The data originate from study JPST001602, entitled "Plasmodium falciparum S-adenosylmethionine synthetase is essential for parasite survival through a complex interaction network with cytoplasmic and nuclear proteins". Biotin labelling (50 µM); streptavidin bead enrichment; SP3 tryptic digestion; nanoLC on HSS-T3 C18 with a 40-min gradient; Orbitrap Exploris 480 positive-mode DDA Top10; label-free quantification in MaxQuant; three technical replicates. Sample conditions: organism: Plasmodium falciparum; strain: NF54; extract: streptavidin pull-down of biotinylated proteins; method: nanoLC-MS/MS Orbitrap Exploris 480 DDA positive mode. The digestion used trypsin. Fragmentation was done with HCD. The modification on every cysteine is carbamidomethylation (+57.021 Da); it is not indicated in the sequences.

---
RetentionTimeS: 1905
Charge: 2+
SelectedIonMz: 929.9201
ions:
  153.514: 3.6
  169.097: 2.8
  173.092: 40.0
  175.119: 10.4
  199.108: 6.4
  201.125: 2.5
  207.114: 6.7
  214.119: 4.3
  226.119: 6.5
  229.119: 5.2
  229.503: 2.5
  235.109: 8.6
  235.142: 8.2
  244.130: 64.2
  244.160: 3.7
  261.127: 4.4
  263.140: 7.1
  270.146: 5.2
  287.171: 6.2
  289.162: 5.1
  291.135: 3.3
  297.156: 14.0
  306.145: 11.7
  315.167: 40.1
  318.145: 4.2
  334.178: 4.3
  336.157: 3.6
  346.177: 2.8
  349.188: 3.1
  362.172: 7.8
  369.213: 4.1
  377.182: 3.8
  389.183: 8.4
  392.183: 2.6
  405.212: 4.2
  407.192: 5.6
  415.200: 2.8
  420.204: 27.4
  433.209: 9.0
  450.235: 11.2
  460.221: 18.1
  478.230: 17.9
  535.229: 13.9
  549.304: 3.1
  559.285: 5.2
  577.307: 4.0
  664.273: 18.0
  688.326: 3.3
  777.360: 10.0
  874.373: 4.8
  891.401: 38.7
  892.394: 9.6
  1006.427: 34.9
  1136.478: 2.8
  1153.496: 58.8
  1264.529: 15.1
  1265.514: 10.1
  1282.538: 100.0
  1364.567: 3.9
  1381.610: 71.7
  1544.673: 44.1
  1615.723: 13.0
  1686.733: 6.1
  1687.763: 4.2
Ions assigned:
| m/z | ion |
|---|---|
| 175.119 | y1 +R |
| 289.162 | y2 +N |
| 420.204 | y3 +M |
| 535.229 | y4 +D |
| 664.273 | y5 +E |
| 777.360 | y6 +I |
| 891.401 | y7 +N |
| 1006.427 | y8 +D |
| 1153.496 | y9 +F |
| 1282.538 | y10 +E |
| 1381.610 | y11 +V |
| 1544.673 | y12 +Y |
| 1686.733 | y14 +AA |
| 173.092 | b2 +TA |
| 244.130 | b3 +A |
| 315.167 | b4 +A |
| 478.230 | b5 +Y |
| 874.373 | y7-NH3 |
| 1136.478 | y9-NH3 |
| 1264.529 | y10-H2O |
| 1265.514 | y10-NH3 |
| 226.119 | b3-H2O |
| 297.156 | b4-H2O |
| 460.221 | b5-H2O |
| 559.285 | b6-H2O |
| 688.326 | b7-H2O |
| 287.171 | a4 |
| 450.235 | a5 |
| 201.125 | internal VE-CO |
| 207.114 | internal AY-CO |
| 214.119 | internal AAA |
| 229.119 | internal VE |
| 235.109 | internal AY |
| 263.140 | internal YV |
| 306.145 | internal AAY |
| 334.178 | internal AYV |
| 377.182 | internal AAAY |
| 392.183 | internal YVE |
| 405.212 | internal AAYV |
Best match: TAAAYVEFDNIEDMNR
Match confidence: 0.99
Next best: none close
Error: +2.9 ppm
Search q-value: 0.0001
Order not fixed by the main ion series: T1-A2